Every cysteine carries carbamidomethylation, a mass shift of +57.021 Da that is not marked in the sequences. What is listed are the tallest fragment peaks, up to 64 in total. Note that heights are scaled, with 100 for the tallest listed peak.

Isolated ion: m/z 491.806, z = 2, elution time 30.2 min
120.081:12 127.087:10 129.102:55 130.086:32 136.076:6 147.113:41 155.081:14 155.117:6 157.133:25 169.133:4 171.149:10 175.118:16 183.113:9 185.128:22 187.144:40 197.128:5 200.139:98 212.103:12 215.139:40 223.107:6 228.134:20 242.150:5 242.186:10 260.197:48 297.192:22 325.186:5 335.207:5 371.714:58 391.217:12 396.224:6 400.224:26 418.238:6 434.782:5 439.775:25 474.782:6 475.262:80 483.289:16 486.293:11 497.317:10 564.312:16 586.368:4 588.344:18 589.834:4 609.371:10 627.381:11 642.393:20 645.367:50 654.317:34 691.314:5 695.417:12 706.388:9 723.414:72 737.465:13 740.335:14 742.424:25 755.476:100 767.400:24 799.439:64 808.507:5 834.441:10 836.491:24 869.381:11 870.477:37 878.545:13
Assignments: 147.113 is y1, 260.197 is y2, 486.293 is y4, 642.393 is y5, 755.476 is y6, 434.782 is y7²⁺, 228.134 is b2, 497.317 is b4, 723.414 is b6, 836.491 is b7, 129.102 is y1-H2O, 130.086 is y1-NH3, 242.186 is y2-H2O, 706.388 is b6-NH3, 200.139 is a2, 695.417 is a6, 808.507 is a7, 483.289 is parent-NH3²⁺
Assignment: NIIRPQ[+0.9840]LK (high)
Modifications: deamidation on Q6 | Molecular formula: C44H79N13O12 | Theoretical neutral mass: 981.5971 Da | Intensity explained: 41% | Cleavages seen: 6 of 7 | From protein: Exosome complex component 10 (EXOSC10, Q01780) | Protein's organism: Homo sapiens | Observed mass: 981.597 Da | Stretches of unproven order: P5-Q6

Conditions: The sample was sourced from Homo sapiens. The digesting enzyme was trypsin. Fragmentation was done with HCD.